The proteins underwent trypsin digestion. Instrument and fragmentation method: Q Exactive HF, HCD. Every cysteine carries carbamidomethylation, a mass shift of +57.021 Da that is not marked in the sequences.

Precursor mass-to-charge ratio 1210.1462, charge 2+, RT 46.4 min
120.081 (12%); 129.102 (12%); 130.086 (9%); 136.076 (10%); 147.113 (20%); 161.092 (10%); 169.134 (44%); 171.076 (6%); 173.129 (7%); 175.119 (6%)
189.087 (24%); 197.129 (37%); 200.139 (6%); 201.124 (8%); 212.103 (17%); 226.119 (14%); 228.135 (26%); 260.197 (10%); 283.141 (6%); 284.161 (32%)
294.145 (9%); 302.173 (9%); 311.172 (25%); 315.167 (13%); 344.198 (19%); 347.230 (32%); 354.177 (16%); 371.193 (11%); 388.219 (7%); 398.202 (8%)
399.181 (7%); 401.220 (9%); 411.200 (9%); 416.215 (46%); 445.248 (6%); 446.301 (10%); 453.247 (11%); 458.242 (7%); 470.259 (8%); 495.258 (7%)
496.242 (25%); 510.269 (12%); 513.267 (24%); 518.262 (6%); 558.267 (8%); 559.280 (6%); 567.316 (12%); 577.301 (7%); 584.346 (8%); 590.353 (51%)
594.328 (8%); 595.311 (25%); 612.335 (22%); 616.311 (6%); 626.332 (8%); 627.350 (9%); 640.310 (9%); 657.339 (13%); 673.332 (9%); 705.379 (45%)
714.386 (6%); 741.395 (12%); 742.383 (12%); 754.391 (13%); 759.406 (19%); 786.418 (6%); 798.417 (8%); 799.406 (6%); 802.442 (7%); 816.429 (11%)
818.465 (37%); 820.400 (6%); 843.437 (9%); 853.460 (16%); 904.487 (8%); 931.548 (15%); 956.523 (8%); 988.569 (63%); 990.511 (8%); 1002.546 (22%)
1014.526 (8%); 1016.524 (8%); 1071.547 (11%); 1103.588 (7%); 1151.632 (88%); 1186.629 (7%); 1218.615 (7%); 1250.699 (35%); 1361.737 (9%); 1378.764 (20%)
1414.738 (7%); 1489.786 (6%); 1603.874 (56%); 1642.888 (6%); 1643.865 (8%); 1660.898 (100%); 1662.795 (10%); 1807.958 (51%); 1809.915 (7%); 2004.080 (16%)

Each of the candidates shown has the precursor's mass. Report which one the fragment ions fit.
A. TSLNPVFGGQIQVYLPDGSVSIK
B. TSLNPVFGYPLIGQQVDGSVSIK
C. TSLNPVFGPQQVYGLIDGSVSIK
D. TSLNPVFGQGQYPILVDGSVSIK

C

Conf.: firm, 99%
Peak identities: 120.08 is Imm-F; 129.10 is y1-H2O; 130.09 is y1-NH3; 136.08 is Imm-Y; 147.11 is y1; 161.09 is a2; 169.13 is int PV-CO; 171.08 is b2-H2O; 173.13 is int SL-CO; 189.09 is b2; 197.13 is int PV; 200.14 is int LN-CO; 201.12 is int SL; 212.10 is int NP; 226.12 is int PQ; 228.14 is int LN; 260.20 is y2; 283.14 is int GPQ; 284.16 is b3-H2O; 302.17 is b3; 311.17 is int NPV; 315.17 is int SLN; 344.20 is int PVF; 347.23 is y3; 354.18 is int PQQ; 388.22 is a4; 398.20 is b4-H2O; 401.22 is int PVFG; 411.20 is int GPQQ; 416.22 is b4; 446.30 is y4; 453.25 is int PQQV; 458.24 is int NPVF; 495.26 is b5-H2O; 496.24 is b5-NH3; 513.27 is b5; 567.32 is y11-H2O++; 584.35 is a6; 590.35 is y6; 594.33 is b6-H2O; 595.31 is b6-NH3; 612.34 is b6; 616.31 is int PQQVY; 626.33 is int PVFGPQ; 673.33 is int PQQVYG; 705.38 is y7; 741.40 is b7-H2O; 742.38 is b7-NH3; 759.41 is b7; 798.42 is b8-H2O; 799.41 is b8-NH3; 802.44 is y15++; 816.43 is b8; 818.47 is y8; 904.49 is y17++; 931.55 is y9; 988.57 is y10; 1002.55 is y19++; 1151.63 is y11; 1250.70 is y12; 1361.74 is y13-NH3; 1378.76 is y13; 1489.79 is y14-NH3; 1603.87 is y15; 1642.89 is y16-H2O; 1643.87 is y16-NH3; 1660.90 is y16; 1807.96 is y17; 2004.08 is y19